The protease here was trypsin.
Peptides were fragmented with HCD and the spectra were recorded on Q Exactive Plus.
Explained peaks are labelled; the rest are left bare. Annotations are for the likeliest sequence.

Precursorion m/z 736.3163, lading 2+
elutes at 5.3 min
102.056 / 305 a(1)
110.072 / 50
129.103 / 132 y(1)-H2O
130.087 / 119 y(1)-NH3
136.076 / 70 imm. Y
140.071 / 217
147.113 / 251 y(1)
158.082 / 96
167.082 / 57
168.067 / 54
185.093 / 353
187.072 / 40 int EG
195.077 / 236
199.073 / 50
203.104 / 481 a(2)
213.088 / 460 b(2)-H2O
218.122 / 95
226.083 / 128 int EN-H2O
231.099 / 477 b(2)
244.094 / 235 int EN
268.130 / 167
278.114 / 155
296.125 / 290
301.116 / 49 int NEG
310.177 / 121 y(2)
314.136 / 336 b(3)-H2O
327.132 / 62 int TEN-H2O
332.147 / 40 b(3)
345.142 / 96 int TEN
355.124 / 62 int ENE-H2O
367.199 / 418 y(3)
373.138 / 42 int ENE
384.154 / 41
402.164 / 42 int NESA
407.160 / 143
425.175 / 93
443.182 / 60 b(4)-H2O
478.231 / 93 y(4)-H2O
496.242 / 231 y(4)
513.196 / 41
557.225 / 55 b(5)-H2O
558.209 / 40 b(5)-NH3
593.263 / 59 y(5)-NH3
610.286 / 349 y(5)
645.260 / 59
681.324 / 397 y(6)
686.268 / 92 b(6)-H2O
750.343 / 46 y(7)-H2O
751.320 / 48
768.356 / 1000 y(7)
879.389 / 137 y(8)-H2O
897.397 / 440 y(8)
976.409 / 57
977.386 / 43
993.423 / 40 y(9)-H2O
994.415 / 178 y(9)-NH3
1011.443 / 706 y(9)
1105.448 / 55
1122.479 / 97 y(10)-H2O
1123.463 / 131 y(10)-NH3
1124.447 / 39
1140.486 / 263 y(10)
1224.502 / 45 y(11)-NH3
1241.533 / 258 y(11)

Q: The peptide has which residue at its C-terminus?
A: That is lysine (K).

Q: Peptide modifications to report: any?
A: No, nothing to report.

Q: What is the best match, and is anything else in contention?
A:
* ETTENESANEGYK [99%]

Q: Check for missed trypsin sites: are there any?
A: No.

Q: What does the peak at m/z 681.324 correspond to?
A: The signal at m/z 681.324 corresponds to y(6), namely the last 6 residues (ANEGYK), charge 1+.

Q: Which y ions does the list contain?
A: y1, y2, y3, y4, y5, y6, y7, y8, y9, y10 and y11.

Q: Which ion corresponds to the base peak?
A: That's y(7) at m/z 768.356, in other words the last 7 residues (SANEGYK), charge 1+.